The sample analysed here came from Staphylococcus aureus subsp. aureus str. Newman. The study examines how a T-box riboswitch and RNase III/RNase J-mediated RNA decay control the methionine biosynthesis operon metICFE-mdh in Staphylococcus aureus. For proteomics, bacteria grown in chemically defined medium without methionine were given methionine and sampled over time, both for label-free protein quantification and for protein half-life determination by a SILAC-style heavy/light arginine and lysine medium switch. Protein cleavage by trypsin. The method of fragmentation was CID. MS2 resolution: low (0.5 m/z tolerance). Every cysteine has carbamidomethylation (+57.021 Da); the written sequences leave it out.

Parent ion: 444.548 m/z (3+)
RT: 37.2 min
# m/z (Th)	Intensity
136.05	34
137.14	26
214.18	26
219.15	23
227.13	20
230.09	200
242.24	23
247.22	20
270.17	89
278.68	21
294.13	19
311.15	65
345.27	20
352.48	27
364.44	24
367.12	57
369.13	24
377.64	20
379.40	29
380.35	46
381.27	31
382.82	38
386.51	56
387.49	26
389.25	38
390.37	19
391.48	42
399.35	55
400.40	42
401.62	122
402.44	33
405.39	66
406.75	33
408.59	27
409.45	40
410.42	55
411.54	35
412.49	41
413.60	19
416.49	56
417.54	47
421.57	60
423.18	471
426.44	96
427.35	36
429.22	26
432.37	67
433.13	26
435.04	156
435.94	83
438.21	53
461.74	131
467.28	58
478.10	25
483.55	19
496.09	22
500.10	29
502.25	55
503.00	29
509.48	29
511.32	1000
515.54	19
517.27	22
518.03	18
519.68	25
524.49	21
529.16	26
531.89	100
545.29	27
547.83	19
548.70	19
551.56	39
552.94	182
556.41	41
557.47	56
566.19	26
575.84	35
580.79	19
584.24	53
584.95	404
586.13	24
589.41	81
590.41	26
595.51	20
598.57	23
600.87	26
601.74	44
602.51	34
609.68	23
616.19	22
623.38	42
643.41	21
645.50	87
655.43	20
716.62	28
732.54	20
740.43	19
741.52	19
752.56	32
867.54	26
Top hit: YM[Oxidation]VIR[Label:13C(6)15N(4)]EDEDK[Label:13C(6)15N(2)]
Confidence: high
Chemical formula: C43[13C]12H88N8[15N]6O21S
Share of listed intensity explained: 32%
Protein match: Small ribosomal subunit protein bS6 (rpsF, A6QE47)
Residues: 89-98
Precursor neutral mass: 1330.622 Da
Fragment ions: 270.17 [y2], 311.15 [b2], 399.35 [y3], 461.74 [y7^2], 511.32 [y8^2], 531.89 [b8^2], 584.95 [y9^2], 589.41 [b9^2], 643.41 [y5]